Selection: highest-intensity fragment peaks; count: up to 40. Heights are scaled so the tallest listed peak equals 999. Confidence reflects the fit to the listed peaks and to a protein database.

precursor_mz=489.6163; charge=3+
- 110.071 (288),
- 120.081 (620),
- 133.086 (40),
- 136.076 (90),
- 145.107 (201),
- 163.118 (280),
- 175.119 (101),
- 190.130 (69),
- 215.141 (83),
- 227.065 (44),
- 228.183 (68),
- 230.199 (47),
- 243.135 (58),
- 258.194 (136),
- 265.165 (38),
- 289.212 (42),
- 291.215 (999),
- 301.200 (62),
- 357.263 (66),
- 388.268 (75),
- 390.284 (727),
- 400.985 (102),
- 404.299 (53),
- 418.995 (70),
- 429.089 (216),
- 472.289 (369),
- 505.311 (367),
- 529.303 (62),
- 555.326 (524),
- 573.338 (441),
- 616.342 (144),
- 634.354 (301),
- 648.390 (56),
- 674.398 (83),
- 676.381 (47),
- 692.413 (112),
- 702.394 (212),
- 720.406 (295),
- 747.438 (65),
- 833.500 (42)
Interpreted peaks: 291.215 -> y1; 390.284 -> y2; 505.311 -> y3; 634.354 -> y4; 747.438 -> y5; 258.194 -> b1; 357.263 -> b2; 472.289 -> b3; 573.338 -> b4; 720.406 -> b5; 616.342 -> y4-H2O; 555.326 -> b4-H2O; 702.394 -> b5-H2O; 230.199 -> a1; 692.413 -> a5; 215.141 -> internal LE-CO; 243.135 -> internal LE; 120.081 -> immonium F
Peptide: (+144.10)-LVDTFLEDVK(+144.10)
Match confidence: firm
Modifications: an iTRAQ 4-plex tag on the N-terminus and an iTRAQ 4-plex tag on K10
Calculated monoisotopic mass: 1465.8272 Da
Precursor error: -0.1 ppm
Share of listed intensity explained: 72%
Bonds covered: 9 of 9
Organism: Bos taurus
Measured neutral mass: 1465.827 Da
Order taken from the database: none

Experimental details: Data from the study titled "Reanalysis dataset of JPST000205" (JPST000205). The sample analysed here came from Homo sapiens. Quantitative proteomics comparing a metastatic clone of the colorectal cancer cell line HCT116 with its non-metastatic parent clone. Samples were iTRAQ 4-plex labelled (metastatic: 116/117. Conditions of this sample: strain: HCT116; material: cells; health: colorectal cancer; itraq mix: metastatic clone (116, 117) vs non-metastatic parent clone (114, 115). The protease used was trypsin. Which instrument? LTQ Orbitrap Velos.